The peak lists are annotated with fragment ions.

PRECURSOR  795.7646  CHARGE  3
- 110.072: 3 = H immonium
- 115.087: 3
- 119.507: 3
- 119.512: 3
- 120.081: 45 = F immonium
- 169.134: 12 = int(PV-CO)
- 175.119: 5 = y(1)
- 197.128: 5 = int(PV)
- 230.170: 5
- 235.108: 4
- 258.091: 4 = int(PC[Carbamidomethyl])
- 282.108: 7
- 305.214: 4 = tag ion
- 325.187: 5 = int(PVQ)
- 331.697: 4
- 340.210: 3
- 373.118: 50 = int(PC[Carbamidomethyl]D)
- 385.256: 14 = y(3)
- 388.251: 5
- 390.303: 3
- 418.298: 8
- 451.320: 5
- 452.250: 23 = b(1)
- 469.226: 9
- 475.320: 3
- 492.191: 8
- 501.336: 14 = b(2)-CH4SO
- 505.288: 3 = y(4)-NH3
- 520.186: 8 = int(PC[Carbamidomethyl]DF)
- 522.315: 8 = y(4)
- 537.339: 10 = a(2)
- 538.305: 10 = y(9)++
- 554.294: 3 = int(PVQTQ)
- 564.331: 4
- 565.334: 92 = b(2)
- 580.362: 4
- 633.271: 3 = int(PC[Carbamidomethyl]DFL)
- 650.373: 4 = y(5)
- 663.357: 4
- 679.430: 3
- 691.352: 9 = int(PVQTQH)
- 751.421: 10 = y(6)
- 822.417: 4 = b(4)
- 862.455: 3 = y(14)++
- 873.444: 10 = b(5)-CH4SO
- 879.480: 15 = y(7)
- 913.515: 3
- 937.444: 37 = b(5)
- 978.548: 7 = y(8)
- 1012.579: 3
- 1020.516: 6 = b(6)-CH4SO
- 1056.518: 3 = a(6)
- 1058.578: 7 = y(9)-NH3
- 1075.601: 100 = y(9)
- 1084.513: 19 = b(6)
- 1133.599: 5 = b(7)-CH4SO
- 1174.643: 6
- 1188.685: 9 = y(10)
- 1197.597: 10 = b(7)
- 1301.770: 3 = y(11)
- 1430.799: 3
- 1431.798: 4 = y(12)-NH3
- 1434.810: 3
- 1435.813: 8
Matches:
- [TMTpro]-M[Oxidation]IPC[Carbamidomethyl]DFLIPVQTQHPIR, probability 99%
Mods: a TMTpro tag on the N-terminus, oxidation on M1 and carbamidomethylation on C4; Calculated mass: 2384.2669 Da; Bond coverage: 15 of 16; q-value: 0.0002; From protein: Glucose-6-phosphate isomerase (GPI, P06744); Protein positions: 401-417; Taxon: Homo sapiens; Order taken from the database: P15-I16
Apparently also in the isolation window: [TMTpro]-IGFGSFVEK[TMTpro], charge 2, m/z 796.47; its peaks: 451.32 [y(1)], 475.32 [b(2)], 580.36 [y(2)], 679.43 [y(3)], 913.52 [b(6)], 1012.58 [b(7)], 1174.64 [y(8)]

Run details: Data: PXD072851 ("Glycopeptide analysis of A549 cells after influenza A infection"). Sample details: organism: Homo sapiens; influenza A virus; strain: A549; material: cells; fraction: F14. The proteins had been digested by trypsin. The technique used to fragment the peptides was HCD.